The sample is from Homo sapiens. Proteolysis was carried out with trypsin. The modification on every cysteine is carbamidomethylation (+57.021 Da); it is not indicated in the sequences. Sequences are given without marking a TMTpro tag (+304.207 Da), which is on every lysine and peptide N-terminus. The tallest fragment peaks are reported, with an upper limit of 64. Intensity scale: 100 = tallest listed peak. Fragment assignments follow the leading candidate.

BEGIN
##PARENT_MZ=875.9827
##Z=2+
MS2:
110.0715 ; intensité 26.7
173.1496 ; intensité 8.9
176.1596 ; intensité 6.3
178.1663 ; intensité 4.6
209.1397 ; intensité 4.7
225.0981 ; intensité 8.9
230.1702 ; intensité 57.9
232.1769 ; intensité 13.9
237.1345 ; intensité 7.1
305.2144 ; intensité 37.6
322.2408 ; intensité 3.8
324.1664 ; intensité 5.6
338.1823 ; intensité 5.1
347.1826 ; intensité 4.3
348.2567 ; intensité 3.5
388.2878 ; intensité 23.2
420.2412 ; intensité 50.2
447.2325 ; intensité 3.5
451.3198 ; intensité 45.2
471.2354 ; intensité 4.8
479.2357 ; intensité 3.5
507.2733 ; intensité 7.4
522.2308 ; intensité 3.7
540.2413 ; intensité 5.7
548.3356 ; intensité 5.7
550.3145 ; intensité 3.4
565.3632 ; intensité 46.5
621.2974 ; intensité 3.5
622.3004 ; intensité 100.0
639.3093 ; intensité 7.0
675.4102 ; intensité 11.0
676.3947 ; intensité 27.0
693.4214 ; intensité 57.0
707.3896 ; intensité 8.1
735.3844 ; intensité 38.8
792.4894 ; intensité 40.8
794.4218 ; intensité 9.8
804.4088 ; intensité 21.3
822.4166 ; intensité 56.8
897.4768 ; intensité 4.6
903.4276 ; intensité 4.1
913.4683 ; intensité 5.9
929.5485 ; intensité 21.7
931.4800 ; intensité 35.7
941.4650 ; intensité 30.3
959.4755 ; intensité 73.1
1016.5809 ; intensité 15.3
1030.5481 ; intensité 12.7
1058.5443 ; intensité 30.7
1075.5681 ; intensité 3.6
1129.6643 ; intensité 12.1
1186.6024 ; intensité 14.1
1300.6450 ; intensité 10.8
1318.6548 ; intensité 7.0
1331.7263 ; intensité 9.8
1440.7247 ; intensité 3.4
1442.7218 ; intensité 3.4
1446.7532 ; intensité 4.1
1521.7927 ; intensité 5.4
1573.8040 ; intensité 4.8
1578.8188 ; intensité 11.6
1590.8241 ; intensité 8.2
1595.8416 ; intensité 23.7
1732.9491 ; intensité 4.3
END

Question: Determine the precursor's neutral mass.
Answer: It is 1749.951 Da, since (m/z − 1.00728) × 2 gives that value.

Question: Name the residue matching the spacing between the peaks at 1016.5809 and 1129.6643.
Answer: The gap amounts to 113.0834; the matching residue is leucine or isoleucine (L/I) at residue mass 113.0841.

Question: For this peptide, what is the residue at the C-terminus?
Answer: Lysine [K].

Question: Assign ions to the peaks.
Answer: 451.32 y1 +K; 565.36 y2 +N; 693.42 y3 +Q; 792.49 y4 +V; 929.55 y5 +H; 1016.58 y6 +S; 1129.66 y7 +L; 1331.73 y9 +SD; 420.24 b1 +D; 507.27 b2 +S; 622.30 b3 +D; 735.38 b4 +L; 822.42 b5 +S; 959.48 b6 +H; 1058.54 b7 +V; 1186.60 b8 +Q; 1300.65 b9 +N; 548.34 y2-NH3; 675.41 y3-H2O; 676.39 y3-NH3; 804.41 b5-H2O; 941.47 b6-H2O; 471.24 b6-H2O 2+; 707.39 a4; 794.42 a5; 931.48 a6; 1030.55 a7; 209.14 internal-HV-CO; 225.10 internal-SH; 237.13 internal-HV; 324.17 internal-SHV; 338.18 internal-LSH; 479.24 internal-HVQN; 110.07 immonium H; 305.21 cleaved tag

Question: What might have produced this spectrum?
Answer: DSDLSHVQNK [almost certain, 99%]

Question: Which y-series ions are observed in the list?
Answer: y1, y2, y3, y4, y5, y6, y7 and y9.